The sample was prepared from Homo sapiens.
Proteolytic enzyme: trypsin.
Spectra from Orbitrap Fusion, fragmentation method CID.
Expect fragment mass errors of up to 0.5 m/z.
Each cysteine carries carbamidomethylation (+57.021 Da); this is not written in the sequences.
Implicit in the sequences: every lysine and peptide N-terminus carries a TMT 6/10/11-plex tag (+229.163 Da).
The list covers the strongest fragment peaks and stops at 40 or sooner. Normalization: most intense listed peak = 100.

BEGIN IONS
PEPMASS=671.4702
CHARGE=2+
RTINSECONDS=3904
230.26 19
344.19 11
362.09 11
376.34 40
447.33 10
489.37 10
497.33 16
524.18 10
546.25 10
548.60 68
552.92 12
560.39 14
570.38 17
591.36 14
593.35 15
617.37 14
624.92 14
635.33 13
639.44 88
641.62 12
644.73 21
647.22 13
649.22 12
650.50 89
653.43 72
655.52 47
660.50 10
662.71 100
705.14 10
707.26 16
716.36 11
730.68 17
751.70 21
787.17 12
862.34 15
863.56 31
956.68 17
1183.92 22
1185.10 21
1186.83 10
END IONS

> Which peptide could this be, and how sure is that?
RALVILAK
P(correct): 95%

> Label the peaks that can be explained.
376.34 -> y_1 | 447.33 -> y_2 | 560.39 -> y_3 | 570.38 -> b_3 | 662.71 -> p-H2O++ | 956.68 -> y_7

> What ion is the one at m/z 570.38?
m/z: 570.38 | Ion: b_3 | Description: the first 3 residues (RAL), charge 1+